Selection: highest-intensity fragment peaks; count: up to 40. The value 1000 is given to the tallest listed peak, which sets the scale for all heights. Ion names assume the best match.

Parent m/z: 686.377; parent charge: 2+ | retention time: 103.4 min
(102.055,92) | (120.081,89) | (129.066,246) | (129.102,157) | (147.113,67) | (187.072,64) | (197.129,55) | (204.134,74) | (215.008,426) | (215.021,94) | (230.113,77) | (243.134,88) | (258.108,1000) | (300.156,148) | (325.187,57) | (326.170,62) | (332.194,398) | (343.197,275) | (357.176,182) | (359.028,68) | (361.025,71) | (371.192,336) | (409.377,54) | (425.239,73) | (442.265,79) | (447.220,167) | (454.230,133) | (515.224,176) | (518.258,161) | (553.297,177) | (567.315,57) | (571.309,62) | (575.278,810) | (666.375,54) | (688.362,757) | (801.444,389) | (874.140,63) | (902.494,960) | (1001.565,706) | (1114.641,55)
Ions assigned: 102.055 is E immonium, 129.066 is b2, 129.102 is y1-H2O, 147.113 is y1, 187.072 is internal GE, 204.134 is y2, 230.113 is a3, 243.134 is internal EI, 258.108 is b3, 300.156 is internal GEI, 332.194 is y4, 343.197 is a4, 357.176 is internal IGAN[Deamidated], 371.192 is b4, 447.220 is y5, 518.258 is y6, 553.297 is b6-H2O, 571.309 is b6, 575.278 is y7, 688.362 is y8, 801.444 is y9, 902.494 is y10, 1001.565 is y11, 1114.641 is y12
Best match: AGEIVTIIGAN[Deamidated]GAGK (99%)
Modified residues: deamidation on N11
Molecular formula: C59H102N16O21
Calculated mass: 1370.7405 Da
Intensity explained: 82%
Bond coverage: 12 of 14
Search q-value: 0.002
Protein match: High affinity branched-chain amino acid ABC transporter, ATP-binding protein (NAMH_0211, B9L7M6)
Residues: 26-40
Precursor neutral mass: 1370.739 Da
Order not fixed by the main ion series: A1-G2, G12-A13

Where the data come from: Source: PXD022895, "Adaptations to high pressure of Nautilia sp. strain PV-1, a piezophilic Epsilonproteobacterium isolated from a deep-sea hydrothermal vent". This sample is of Nautilia sp. PV-1 origin. Cells lysed in Laemmli buffer with sonication and urea, SDS-PAGE gel bands trypsin-digested, peptides desalted on a precolumn and separated on a 75 µm nano column; label-free spectral counting on Q Exactive HF with nanoelectrospray. Conditions of this sample: strain: PV-1; material: cells; genome: NZ_CP026530. Proteolysis was carried out with trypsin. Run on Q Exactive HF.